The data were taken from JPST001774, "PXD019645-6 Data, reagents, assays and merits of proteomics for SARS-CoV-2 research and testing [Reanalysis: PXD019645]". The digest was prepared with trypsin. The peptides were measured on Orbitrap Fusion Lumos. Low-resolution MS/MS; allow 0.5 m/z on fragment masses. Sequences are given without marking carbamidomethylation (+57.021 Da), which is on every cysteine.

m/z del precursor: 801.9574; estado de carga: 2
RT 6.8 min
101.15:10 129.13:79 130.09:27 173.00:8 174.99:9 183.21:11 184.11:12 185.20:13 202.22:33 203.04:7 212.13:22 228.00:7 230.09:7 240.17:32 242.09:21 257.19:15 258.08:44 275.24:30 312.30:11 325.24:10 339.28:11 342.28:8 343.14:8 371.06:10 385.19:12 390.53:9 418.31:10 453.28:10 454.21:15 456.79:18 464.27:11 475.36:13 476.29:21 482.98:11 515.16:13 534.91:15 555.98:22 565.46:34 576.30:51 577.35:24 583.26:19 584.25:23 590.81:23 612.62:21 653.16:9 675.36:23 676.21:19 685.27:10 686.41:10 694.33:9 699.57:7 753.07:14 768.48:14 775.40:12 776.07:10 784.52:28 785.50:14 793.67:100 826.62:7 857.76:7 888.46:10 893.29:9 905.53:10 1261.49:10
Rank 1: QTLKEVQTVTSIQK (very high)
Formula: C69H123N19O24
Precursor mass error: +0.9 ppm
Share of listed intensity explained: 37%
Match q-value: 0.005
Neutral mass: 1601.900 Da
Stretches of unproven order: Q1-T2, K4-V6, Q7-T8, S11-I12, Q13-K14
Fragment annotation:
129.13 y_1-H2O
576.30 y_5
258.08 y_2-NH3
202.22 a_2
275.24 y_2
577.35 y_5 isotope
675.36 y_6
212.13 b_2-H2O
583.26 b_5-NH3
257.19 y_2-H2O
454.21 b_4-NH3
475.36 y_4
453.28 b_4-H2O
101.15 a_1
325.24 b_3-H2O
343.14 b_3
230.09 b_2
699.57 b_6